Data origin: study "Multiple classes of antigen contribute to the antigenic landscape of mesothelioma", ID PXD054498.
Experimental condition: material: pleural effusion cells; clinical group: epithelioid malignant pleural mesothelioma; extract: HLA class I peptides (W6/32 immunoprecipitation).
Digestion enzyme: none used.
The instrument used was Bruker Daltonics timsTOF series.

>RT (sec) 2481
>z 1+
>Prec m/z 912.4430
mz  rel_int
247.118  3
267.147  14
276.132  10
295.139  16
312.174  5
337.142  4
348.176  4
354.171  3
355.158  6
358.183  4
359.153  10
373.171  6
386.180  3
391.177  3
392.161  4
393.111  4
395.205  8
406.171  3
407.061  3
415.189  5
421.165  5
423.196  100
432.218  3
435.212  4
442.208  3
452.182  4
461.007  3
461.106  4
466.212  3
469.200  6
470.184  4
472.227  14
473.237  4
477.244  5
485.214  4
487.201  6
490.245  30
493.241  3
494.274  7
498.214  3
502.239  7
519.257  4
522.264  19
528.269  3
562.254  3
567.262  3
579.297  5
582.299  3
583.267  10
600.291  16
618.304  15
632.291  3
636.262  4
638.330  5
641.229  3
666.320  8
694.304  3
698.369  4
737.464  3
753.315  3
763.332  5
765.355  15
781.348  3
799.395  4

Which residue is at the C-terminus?
Residue: leucine or isoleucine (L/I).

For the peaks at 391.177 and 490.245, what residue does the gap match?
Gap 99.068: valine (V), residue mass 99.068.

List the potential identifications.
FFQVGSDL [99%]

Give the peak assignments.
423.196 b3; 490.245 y5; 522.264 b4; 600.291 y6-H2O; 295.139 b2; 618.304 y6; 765.355 y7; 267.147 a2; 472.227 y5-H2O; 276.132 internal FQ; 359.153 internal VGSD; 666.320 b6; 395.205 a3; 494.274 a4; 373.171 y4-H2O; 763.332 b7-H2O; 579.297 b5; 638.330 a6; 473.237 y5-H2O iso1; 562.254 b5-NH3; 391.177 y4; 247.118 y2; 781.348 b7; 432.218 internal FQVG

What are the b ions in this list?
b2, b3, b4, b5, b6 and b7.

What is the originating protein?
Disintegrin and metalloproteinase domain-containing protein 8 (ADAM8, P78325), residues 130 to 137.

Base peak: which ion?
m/z 423.196 corresponds to b3, i.e. the first 3 residues (FFQ), charge 1+.